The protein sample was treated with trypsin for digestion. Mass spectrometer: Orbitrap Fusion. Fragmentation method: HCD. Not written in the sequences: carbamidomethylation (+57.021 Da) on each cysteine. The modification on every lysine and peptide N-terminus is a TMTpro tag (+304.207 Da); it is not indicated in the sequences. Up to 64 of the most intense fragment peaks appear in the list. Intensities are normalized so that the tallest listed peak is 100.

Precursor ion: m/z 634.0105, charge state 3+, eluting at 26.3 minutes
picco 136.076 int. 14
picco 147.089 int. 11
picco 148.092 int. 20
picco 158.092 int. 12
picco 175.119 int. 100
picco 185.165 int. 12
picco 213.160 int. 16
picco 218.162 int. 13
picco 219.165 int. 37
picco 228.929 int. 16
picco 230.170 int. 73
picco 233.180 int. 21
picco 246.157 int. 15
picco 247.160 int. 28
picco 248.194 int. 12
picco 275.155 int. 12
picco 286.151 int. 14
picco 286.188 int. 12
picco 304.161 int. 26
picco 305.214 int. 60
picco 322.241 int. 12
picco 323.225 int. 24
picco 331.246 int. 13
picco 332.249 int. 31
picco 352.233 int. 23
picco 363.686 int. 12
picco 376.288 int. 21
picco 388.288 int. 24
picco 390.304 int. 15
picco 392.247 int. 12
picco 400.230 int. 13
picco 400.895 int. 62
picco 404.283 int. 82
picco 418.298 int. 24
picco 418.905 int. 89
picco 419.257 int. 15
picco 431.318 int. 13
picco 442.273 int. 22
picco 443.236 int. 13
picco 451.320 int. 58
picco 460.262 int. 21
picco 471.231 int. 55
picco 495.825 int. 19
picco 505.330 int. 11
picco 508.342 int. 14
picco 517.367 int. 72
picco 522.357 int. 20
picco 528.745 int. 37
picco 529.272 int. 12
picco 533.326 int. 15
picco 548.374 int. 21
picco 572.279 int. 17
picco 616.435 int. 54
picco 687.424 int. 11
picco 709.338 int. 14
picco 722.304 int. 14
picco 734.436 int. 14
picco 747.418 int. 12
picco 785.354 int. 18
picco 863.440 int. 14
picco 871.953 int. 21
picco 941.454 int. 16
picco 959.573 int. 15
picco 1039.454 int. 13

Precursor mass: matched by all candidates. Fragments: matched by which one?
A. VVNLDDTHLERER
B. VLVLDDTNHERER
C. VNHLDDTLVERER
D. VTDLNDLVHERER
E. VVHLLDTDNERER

B, VLVLDDTNHERER. Matches among the b and y ions: 4 for A, 11 for B, 4 for C, 6 for D and 4 for E.

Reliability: almost certain
Interpreted peaks: 175.12 -> y1; 304.16 -> y2; 460.26 -> y3; 363.69 -> y5^2; 941.45 -> y7; 471.23 -> y7^2; 528.75 -> y8^2; 404.28 -> b1; 517.37 -> b2; 616.44 -> b3; 959.57 -> b6; 158.09 -> y1-17; 286.15 -> y2-18; 443.24 -> y3-17; 572.28 -> y4-17; 709.34 -> y5-17; 1039.45 -> y8-17; 376.29 -> a1; 305.21 -> cleaved tag